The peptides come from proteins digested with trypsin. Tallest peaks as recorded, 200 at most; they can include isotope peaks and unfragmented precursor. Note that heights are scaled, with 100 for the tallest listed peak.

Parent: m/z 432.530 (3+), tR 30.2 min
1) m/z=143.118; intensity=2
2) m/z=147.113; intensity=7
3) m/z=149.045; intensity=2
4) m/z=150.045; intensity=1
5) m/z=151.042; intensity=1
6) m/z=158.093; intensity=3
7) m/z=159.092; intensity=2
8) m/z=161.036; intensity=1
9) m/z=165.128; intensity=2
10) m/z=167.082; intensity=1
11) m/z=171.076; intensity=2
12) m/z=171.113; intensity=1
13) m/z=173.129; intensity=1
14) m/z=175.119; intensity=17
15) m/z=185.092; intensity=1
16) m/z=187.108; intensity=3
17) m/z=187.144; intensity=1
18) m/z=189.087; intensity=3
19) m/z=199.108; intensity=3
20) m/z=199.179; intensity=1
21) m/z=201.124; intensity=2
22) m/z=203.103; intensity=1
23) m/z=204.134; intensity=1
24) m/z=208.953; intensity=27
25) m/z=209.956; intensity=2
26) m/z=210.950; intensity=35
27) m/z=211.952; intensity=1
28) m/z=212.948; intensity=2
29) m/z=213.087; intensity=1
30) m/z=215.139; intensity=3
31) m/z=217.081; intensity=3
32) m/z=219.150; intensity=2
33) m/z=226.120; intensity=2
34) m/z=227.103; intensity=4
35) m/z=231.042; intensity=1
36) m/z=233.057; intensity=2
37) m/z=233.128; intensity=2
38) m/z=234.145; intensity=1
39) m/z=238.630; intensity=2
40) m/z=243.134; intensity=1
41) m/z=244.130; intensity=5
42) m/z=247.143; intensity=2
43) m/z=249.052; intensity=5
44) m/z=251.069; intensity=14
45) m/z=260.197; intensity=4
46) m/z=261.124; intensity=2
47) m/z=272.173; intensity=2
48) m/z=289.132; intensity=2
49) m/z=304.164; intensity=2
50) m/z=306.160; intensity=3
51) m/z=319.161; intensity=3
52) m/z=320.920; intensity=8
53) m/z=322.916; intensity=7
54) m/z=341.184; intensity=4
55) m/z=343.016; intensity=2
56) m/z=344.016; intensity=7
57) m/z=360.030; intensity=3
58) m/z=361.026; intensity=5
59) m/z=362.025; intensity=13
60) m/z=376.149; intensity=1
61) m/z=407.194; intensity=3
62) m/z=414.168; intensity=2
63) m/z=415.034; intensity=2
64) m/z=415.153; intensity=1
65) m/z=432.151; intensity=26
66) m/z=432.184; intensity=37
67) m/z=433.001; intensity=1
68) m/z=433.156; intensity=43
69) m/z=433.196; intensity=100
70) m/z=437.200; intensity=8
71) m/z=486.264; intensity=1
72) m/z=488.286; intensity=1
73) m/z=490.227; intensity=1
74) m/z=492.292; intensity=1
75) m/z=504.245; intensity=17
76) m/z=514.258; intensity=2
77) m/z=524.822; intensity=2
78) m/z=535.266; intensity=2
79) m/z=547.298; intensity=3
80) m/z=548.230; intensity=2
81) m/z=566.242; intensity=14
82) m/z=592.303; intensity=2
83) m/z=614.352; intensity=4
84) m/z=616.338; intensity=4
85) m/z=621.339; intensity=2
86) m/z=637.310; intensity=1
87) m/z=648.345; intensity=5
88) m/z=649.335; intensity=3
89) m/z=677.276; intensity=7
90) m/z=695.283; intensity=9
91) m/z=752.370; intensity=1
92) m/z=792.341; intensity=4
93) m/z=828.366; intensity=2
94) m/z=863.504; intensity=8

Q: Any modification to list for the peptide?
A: No.

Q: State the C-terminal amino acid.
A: That is arginine (R).

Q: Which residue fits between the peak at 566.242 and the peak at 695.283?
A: The spacing of 129.041 matches glutamate (E), whose residue mass is 129.043.

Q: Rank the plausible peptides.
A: KDPYPEEMMR, probability 99%

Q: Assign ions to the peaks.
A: 158.093: y1-NH3, 175.119: y1, 226.120: b2-H2O, 227.103: b2-NH3, 244.130: b2, 289.132: y2-NH3, 306.160: y2, 341.184: b3, 376.149: internal DPY, 437.200: y3, 504.245: b4, 548.230: y4-H2O, 566.242: y4, 677.276: y5-H2O, 695.283: y5, 792.341: y6

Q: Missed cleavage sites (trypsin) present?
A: 1 left uncut: after K1.

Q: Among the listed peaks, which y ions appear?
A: y1, y2, y3, y4, y5 and y6.

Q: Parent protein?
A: Tight junction protein 1 (TJP1, Q07157), residues 1005 to 1014.